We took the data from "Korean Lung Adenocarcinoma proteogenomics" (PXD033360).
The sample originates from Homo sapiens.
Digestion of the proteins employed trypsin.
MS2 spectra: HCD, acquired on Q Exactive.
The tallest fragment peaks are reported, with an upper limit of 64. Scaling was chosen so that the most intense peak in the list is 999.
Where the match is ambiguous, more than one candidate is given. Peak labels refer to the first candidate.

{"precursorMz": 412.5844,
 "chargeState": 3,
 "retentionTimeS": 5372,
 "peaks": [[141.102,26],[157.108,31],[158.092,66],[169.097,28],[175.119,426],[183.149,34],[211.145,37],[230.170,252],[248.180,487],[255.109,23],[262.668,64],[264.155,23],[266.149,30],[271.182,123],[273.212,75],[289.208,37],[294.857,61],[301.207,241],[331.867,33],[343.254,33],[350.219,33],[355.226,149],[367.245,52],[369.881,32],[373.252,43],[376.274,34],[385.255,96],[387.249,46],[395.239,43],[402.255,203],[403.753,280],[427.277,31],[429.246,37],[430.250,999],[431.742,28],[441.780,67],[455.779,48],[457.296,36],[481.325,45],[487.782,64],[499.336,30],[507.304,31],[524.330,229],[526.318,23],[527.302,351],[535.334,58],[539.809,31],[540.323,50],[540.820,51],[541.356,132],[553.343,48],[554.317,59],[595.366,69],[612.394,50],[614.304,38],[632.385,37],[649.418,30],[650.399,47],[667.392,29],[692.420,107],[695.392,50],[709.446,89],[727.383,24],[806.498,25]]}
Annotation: 175.119 = y1; 541.356 = y4; 271.182 = y4(2+); 612.394 = y5; 709.446 = y6; 355.226 = y6(2+); 806.498 = y7; 403.753 = y7(2+); 301.207 = b1; 430.250 = b2; 527.302 = b3; 695.392 = b5; 157.108 = y1-H2O; 158.092 = y1-NH3; 427.277 = y3-NH3; 524.330 = y4-NH3; 262.668 = y4-NH3(2+); 595.366 = y5-NH3; 692.420 = y6-NH3; 395.239 = y7-NH3(2+); 273.212 = a1; 402.255 = a2; 667.392 = a5; 141.102 = int. PA-CO; 169.097 = int. PA; 183.149 = int. PL-CO; 211.145 = int. PL; 266.149 = int. PPA; 367.245 = int. PLR; 535.334 = int. PAPLR; 632.385 = int. PPAPLR; 230.170 = intact tag
Sequences that fit:
1. (tmt)-AEPPAPLRR - firm, 99%
Mods: a TMT 6/10/11-plex tag on the N-terminus
Calculated mass: 1234.7349 Da
Intensity explained: 71%
Cleavages seen: 6 of 8
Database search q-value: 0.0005
Protein's organism: Homo sapiens
Precursor neutral mass: 1234.731 Da
Order not fixed by the main ion series: P6-R8